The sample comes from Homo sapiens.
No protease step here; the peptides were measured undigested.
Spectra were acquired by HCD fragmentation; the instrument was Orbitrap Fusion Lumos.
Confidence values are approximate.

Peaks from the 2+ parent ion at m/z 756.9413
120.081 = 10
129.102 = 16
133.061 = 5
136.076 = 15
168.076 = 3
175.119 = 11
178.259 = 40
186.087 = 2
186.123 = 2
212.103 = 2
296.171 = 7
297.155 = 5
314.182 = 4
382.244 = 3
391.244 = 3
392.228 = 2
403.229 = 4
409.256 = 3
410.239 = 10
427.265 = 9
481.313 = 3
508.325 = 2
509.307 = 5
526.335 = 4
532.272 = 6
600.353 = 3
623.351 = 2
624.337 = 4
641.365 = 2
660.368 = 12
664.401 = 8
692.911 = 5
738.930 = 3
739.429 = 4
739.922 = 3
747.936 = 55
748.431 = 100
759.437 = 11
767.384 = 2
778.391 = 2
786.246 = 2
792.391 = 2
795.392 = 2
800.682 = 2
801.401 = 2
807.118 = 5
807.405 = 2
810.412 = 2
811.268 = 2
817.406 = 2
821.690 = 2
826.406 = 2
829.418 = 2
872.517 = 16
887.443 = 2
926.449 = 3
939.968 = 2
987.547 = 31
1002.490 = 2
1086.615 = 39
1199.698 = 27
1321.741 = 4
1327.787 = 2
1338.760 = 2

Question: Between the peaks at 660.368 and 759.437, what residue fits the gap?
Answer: Observed difference: 99.069. Matching residue: valine (V). Residue mass: 99.068.

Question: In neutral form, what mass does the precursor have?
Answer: Take the m/z, subtract 1.00728, multiply what remains by 2, and you get 1511.868 Da.

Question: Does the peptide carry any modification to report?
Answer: No, none.

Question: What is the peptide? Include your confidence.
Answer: {"QGKIVDLVKELDR": "near certain"}

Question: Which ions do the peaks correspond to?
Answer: b2-H2O = 168.076; y1 = 175.119; b2 = 186.087; internal GK = 186.123; b3-H2O = 296.171; b3-NH3 = 297.155; b3 = 314.182; y3 = 403.229; b4-H2O = 409.256; b4-NH3 = 410.239; b4 = 427.265; b5-H2O = 508.325; b5-NH3 = 509.307; b5 = 526.335; y4 = 532.272; y10^2 = 600.353; b6-H2O = 623.351; b6-NH3 = 624.337; b6 = 641.365; y5 = 660.368; y11^2 = 664.401; y12^2 = 692.911; p-H2O^2 = 747.936; p-NH3^2 = 748.431; y6 = 759.437; y7 = 872.517; y8 = 987.547; y9 = 1086.615; y10 = 1199.698; b12-NH3 = 1321.741; y11 = 1327.787; b12 = 1338.760

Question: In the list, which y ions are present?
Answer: y1, y3, y4, y5, y6, y7, y8, y9, y10, y11 and y12.

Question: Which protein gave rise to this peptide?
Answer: Alpha-1-antitrypsin (SERPINA1, P01009), residues 190 to 202.